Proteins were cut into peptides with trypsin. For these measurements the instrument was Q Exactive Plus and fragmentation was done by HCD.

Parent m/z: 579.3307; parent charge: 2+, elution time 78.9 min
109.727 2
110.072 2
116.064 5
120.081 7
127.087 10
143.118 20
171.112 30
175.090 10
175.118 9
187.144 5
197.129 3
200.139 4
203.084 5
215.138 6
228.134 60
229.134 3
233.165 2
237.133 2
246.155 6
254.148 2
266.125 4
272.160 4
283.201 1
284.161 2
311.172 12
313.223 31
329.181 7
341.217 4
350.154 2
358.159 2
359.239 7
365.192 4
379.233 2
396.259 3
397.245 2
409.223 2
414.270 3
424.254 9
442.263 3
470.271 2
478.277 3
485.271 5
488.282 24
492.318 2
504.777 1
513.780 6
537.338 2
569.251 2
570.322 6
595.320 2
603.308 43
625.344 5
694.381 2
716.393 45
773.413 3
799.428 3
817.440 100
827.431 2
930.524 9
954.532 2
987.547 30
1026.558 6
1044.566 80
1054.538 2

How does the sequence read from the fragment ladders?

Precursor m/z = 579.3307, charge = 2+, neutral mass = 1156.647 Da.

y-ion series, C-terminus onward, starting at 19.018 (water plus a proton):
y1 175.118: +156.100 = R
y2 246.155: +71.037 = A
y3 359.239: +113.084 = L/I
y4 488.282: +129.043 = E
y5 603.308: +115.026 = D
y6 716.393: +113.085 = L/I
y7 817.440: +101.047 = T
y8 930.524: +113.084 = L/I
y9 987.547: +57.023 = G
y10 1044.566: +57.019 = G
Step from the last y ion to MH+: 113.09 = L/I

The b series is read from the N-terminus and starts from a proton (1.007):
b2 171.112: +170.105 = possibly A + V, or G + L/I (order not shown)
b3 228.134: +57.022 = G
b4 341.217: +113.083 = L/I
b5 442.263: +101.046 = T

IGGLTLDELAR, calculated mass 1156.645 Da, is the peptide that was matched. These steps cannot tell L from I.

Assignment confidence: 99%
Peak annotations: a2 at 143.118, b2 at 171.112, y1 at 175.118, int(LT-CO) at 187.144, int(LT-H2O) at 197.129, a3 at 200.139, int(LT) at 215.138, b3 at 228.134, y2 at 246.155, int(GLT-H2O) at 254.148, int(GLT) at 272.160, a4 at 313.223, int(GGLT) at 329.181, b4 at 341.217, int(LDE) at 358.159, y3 at 359.239, y7^2 at 409.223, a5 at 414.270, b5-H2O at 424.254, b5 at 442.263, y4-H2O at 470.271, y9-H2O^2 at 485.271, y4 at 488.282, y10-H2O^2 at 513.780, b6-H2O at 537.338, parent-H2O^2 at 570.322, y5 at 603.308, y6 at 716.393, y7 at 817.440, y8 at 930.524, y9 at 987.547, y10-H2O at 1026.558, y10 at 1044.566